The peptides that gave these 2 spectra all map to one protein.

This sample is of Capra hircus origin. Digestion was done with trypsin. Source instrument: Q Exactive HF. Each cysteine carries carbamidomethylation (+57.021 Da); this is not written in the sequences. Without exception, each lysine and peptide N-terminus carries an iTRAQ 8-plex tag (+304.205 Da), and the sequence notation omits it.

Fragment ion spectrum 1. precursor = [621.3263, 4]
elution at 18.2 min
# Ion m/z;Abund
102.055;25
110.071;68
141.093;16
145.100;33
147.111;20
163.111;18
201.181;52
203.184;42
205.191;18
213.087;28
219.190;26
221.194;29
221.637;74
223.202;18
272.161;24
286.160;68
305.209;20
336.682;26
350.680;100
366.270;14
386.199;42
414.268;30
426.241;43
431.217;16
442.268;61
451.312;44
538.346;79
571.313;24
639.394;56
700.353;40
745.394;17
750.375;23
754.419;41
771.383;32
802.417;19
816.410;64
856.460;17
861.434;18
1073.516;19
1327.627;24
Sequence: HEEAPGHRPTTNPN[+0.9840]TSK, 98%
Peak labels:
- y1, 451.312
- y2, 538.346
- y3, 639.394
- y4, 754.419
- y5^2+, 426.241
- y13^2+, 856.460
- b1, 442.268
- b1^2+, 221.637
- b2, 571.313
- b2^2+, 286.160
- b3, 700.353
- b3^2+, 350.680
- b4, 771.383
- b4^2+, 386.199
- b12^2+, 816.410
- b11-H2O^2+, 750.375
- internal PN[+0.9840], 213.087
- E immonium, 102.055
- H immonium, 110.071
- tag ion, 305.209

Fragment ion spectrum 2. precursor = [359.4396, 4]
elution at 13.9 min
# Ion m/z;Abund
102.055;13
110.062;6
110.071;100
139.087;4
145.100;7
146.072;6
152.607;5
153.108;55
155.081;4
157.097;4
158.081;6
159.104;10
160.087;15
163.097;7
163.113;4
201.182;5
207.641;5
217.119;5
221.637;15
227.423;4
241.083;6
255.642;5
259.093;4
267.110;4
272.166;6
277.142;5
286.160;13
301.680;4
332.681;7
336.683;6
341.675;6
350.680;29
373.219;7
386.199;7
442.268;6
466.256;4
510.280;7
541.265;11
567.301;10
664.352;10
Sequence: HEEAPGHRPT, 99%
Peak labels:
- y2, 217.119
- y3, 373.219
- y4, 510.280
- y4^2+, 255.642
- y5, 567.301
- y6, 664.352
- y6^2+, 332.681
- b1, 442.268
- b1^2+, 221.637
- b2^2+, 286.160
- b3^2+, 350.680
- b4^2+, 386.199
- y1-H2O, 102.055
- b3-H2O^2+, 341.675
- internal PG, 155.081
- internal EE-H2O, 241.083
- internal EE, 259.093
- H immonium, 110.071

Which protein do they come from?
Cysteine and glycine-rich protein 1 (CSRP1, A0A8C2R4C2).

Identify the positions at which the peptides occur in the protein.
HEEAPGHRPT (139-148), HEEAPGHRPTTNPNTSK (139-155).

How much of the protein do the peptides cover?
Coverage = 17/245 residues = 7%.